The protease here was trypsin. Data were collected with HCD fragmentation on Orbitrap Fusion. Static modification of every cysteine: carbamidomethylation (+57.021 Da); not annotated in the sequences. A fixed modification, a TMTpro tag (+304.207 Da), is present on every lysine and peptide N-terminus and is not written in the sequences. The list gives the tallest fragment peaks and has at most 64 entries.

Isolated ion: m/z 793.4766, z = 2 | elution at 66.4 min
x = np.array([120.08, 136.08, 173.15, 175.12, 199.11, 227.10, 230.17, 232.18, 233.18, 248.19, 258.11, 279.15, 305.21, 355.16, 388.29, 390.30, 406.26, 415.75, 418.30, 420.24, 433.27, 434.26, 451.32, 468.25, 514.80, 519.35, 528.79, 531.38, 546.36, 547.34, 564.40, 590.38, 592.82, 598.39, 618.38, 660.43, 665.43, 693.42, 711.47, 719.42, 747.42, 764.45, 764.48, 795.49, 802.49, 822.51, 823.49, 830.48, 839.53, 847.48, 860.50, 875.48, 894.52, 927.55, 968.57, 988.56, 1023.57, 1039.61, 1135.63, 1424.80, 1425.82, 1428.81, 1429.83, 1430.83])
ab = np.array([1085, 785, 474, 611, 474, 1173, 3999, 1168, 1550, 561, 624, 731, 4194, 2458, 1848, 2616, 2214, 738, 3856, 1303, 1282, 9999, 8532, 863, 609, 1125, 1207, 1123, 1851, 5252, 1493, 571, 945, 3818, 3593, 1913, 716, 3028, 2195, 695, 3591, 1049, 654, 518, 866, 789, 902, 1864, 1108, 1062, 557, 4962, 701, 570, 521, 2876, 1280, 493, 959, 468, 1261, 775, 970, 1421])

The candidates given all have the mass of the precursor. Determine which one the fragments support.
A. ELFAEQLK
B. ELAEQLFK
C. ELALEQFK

Option: B; peptide: ELAEQLFK.

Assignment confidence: 0.99
Marked peaks:
120.08 → imm F
258.11 → EQ internal
305.21 → whole tag
406.26 → a1
434.26 → b1
451.32 → y1
519.35 → a2
547.34 → b2
590.38 → a3
598.39 → y2
618.38 → b3
711.47 → y3
719.42 → a4
747.42 → b4
822.51 → y4-NH3
839.53 → y4
847.48 → a5
875.48 → b5
968.57 → y5
988.56 → b6
1039.61 → y6
1135.63 → b7